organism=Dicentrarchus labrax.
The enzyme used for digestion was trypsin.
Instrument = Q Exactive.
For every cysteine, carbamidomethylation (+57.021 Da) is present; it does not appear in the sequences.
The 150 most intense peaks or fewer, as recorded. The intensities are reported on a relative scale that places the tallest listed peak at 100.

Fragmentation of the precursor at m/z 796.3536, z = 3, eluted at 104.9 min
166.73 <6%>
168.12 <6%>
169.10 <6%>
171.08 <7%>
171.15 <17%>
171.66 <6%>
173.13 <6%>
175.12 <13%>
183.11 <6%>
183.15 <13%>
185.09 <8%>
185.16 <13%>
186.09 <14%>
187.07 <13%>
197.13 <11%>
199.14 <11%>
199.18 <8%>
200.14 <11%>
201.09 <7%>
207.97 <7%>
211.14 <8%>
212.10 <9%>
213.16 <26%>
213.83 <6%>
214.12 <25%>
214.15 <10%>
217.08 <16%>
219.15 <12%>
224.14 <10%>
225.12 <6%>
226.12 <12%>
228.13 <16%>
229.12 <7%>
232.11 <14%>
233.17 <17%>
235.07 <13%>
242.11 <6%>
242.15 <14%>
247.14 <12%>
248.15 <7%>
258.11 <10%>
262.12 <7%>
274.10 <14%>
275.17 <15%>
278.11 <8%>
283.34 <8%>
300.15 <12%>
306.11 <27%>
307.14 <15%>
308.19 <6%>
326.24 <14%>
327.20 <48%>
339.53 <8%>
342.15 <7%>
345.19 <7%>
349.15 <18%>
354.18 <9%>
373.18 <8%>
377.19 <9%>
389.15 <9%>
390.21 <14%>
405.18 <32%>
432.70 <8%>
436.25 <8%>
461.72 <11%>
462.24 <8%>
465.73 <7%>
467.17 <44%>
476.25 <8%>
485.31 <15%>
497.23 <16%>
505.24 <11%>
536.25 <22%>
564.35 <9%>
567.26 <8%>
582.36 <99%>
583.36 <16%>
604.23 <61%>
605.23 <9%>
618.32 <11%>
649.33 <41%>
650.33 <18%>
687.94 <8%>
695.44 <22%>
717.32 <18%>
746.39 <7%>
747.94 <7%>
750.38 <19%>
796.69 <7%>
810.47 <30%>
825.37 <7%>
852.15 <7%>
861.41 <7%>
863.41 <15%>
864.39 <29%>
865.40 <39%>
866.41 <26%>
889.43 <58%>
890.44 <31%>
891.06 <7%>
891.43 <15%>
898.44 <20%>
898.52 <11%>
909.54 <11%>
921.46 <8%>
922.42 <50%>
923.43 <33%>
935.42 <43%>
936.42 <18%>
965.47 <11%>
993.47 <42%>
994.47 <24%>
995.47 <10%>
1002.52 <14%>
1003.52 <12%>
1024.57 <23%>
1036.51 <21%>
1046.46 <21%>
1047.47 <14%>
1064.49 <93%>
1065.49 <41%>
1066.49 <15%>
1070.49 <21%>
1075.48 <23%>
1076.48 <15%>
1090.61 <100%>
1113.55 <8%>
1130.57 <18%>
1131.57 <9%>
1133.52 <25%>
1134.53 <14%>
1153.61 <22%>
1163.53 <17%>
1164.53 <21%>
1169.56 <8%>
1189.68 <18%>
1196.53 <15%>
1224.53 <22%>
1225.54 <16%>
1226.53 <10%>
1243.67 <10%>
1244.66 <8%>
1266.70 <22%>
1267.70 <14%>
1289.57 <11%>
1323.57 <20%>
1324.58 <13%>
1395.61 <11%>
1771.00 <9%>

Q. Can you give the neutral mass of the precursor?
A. 2386.039 Da, the result of (m/z minus 1.00728) times 3.

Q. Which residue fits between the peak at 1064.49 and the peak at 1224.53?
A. Gap of 160.04 observed, consistent with residue mass 160.03 for cysteine (C) with carbamidomethylation.

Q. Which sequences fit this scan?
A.
* RSEYITDGAACVEAFLHCCK | very high

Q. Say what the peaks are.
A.
ion	m/z
int. TDG	274.10
int. VEA	300.15
y2	307.14
a3	345.19
b3	373.18
int. CVE	389.15
y6²⁺	432.70
b8²⁺	461.72
y3	467.17
b9²⁺	497.23
b4	536.25
y4	604.23
y4 13C	605.23
b5	649.33
b5 13C	650.33
y5	717.32
b6	750.38
y6	864.39
b7	865.40
b7 13C	866.41
b8	922.42
b8 13C	923.43
y7	935.42
y7 13C	936.42
a9	965.47
b9	993.47
b9 13C	994.47
b9 13C2	995.47
a10	1036.51
y8-H2O	1046.46
b10	1064.49
b10 13C	1065.49
b10 13C2	1066.49
y9	1163.53
y9 13C	1164.53
a11	1196.53
b11	1224.53
b11 13C	1225.54
b11 13C2	1226.53
y10	1323.57
y10 13C	1324.58

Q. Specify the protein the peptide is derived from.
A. Complement component c3-1 (C3, F8R8R0), residues 700 to 719 (not unique: other genes encoding it, 1).

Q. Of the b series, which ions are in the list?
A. b3, b4, b5, b6, b7, b8, b9, b10 and b11.